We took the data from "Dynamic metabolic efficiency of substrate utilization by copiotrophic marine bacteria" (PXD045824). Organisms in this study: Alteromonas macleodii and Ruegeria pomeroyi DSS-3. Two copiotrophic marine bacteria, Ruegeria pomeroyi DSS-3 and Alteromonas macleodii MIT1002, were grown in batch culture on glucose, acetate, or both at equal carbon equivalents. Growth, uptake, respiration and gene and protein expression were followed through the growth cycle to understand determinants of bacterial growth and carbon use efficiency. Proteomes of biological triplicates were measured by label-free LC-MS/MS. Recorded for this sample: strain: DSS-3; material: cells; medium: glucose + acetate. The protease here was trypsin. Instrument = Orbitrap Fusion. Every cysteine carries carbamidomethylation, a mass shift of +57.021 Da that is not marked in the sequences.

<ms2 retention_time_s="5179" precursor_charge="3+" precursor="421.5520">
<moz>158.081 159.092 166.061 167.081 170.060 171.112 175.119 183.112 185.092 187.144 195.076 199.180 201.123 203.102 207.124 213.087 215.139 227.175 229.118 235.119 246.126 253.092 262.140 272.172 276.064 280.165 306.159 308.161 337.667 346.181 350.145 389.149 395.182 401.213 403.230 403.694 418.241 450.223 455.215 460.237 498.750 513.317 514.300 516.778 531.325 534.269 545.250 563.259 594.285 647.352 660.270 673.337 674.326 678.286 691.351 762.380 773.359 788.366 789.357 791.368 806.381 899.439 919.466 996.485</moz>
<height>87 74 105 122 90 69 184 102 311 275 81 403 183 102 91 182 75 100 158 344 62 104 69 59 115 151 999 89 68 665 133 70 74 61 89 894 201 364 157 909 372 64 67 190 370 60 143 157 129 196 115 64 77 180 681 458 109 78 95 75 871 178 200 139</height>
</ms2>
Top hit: ETLLDCLRDK
Posterior probability: 99%
PTMs: only the fixed ones
Elemental formula: C52H91N15O19S
Calculated mass: 1261.6336 Da
Intensity explained: 55%
Backbone bonds with an ion: 7 of 9
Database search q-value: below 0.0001
From protein: Xanthine dehydrogenase family protein, small subunit (SPOA0413, Q5LKG8)
Location: 23-32
Protein's organism: Ruegeria pomeroyi
Order taken from the database: E1-T2, D9-K10
What each peak is: 187.144 = int(TL-CO), 199.180 = int(LL-CO), 201.123 = int(LD-CO), 203.102 = a2, 213.087 = b2-H2O, 215.139 = int(TL), 227.175 = int(LL), 229.118 = int(LD), 262.140 = y2, 276.064 = int(DC), 337.667 = y5-NH3++, 346.181 = y5++, 389.149 = int(LDC), 395.182 = y6-NH3++, 401.213 = y3-NH3, 403.694 = y6++, 418.241 = y3, 460.237 = y7++, 513.317 = y4-H2O, 514.300 = y4-NH3, 516.778 = y8++, 531.325 = y4, 545.250 = int(DCLR), 674.326 = y5-NH3, 691.351 = y5, 788.366 = y6-H2O, 789.357 = y6-NH3, 806.381 = y6, 919.466 = y7